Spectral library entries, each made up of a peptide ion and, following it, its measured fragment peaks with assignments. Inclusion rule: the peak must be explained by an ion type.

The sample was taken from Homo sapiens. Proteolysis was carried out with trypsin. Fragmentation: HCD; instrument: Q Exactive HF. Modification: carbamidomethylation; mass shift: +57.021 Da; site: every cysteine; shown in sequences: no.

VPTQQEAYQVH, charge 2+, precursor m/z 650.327
(101.072, 1360) [imm. Q]
(110.072, 3620) [imm. H]
(136.076, 1389) [imm. Y]
(156.078, 9999) [y1]
(169.134, 1709) [a2]
(171.113, 899) [int. PT-CO]
(181.099, 453) [int. PT-H2O]
(197.129, 1643) [b2]
(199.110, 1124) [int. PT]
(212.104, 383) [int. TQ-H2O]
(230.116, 729) [int. TQ]
(255.147, 2248) [y2]
(292.129, 355) [int. YQ]
(298.176, 367) [b3]
(309.159, 959) [y5++]
(327.170, 608) [int. PTQ]
(366.182, 461) [y3-NH3]
(383.205, 760) [y3]
(426.232, 444) [b4]
(455.228, 716) [int. PTQQ]
(492.736, 734) [y8-H2O++]
(546.272, 1312) [y4]
(554.291, 493) [b5]
(591.774, 435) [y10-H2O++]
(592.279, 1247) [y10-NH3++]
(600.790, 4160) [y10++]
(617.305, 1041) [y5]
(641.304, 405) [precursor-H2O++]
(641.806, 591) [precursor-NH3++]
(655.304, 883) [int. PTQQEA]
(683.337, 609) [b6]
(728.339, 410) [y6-H2O]
(746.358, 1302) [y6]
(754.375, 1129) [b7]
(856.392, 348) [y7-H2O]
(857.393, 1380) [y7-NH3]
(874.418, 1017) [y7]
(917.432, 525) [b8]
(985.453, 1078) [y8-NH3]
(1002.472, 710) [y8]
(1045.493, 1031) [b9]
(1103.530, 1420) [y9]
Reliability: 99%

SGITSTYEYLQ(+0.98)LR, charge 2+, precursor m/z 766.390
(127.051, 2115) [b2-H2O]
(136.077, 8949) [imm. Y]
(175.120, 9999) [y1]
(240.136, 4677) [b3-H2O]
(288.204, 3247) [y2]
(359.194, 2152) [b4]
(693.398, 2822) [y5]
(757.384, 3647) [precursor-H2O++]
(822.443, 3401) [y6]
(985.505, 4759) [y7]
(1086.563, 4785) [y8]
(1173.585, 5728) [y9]
Reliability: 95%